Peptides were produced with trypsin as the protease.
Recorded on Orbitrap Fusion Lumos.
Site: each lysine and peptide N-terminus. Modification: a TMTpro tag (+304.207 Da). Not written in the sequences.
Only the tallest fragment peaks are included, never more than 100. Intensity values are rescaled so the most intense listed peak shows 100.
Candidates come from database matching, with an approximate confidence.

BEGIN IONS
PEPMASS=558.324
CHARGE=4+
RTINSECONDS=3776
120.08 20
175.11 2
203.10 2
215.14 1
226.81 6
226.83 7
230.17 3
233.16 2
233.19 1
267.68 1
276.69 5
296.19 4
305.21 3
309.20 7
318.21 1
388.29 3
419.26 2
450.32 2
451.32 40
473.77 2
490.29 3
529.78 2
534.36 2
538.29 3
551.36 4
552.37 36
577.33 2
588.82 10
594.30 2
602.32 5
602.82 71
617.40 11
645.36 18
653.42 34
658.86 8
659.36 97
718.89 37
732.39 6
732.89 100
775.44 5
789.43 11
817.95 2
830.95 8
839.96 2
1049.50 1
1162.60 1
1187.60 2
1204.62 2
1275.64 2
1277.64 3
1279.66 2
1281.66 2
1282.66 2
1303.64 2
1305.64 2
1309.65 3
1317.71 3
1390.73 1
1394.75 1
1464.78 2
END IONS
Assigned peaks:
y(1) 451.32
y(2) 552.37
y(2)++ 276.69
y(3) 653.42
b(1) 419.26
b(2) 490.29
b(3) 577.33
b(6)++ 473.77
b(7)++ 538.29
b(8) 1204.62
b(8)++ 602.82
b(9) 1317.71
b(9)++ 659.36
b(10) 1464.78
b(10)++ 732.89
b(11)++ 789.43
b(12)++ 839.96
y(2)-H2O 534.36
y(2)-H2O++ 267.68
y(3)-H2O++ 318.21
b(7)-NH3++ 529.78
b(8)-NH3 1187.60
b(8)-NH3++ 594.30
b(12)-H2O++ 830.95
internal-TT-CO 175.11
internal-TT 203.10
internal-IT 215.14
F immonium 120.08
intact tag 305.21
Putative peptide: NASVNREELFITTK
Reliability: 0.99
Runners-up: n/a
PTMs: only the fixed ones; Formula: C86[13C]14H166N22[15N]4O30; Monoisotopic mass: 2229.2614 Da; Intensity explained: 74%; Backbone bonds with an ion: 11 of 13; Observed mass: 2229.267 Da; Residues whose order the peaks leave open: V4-R6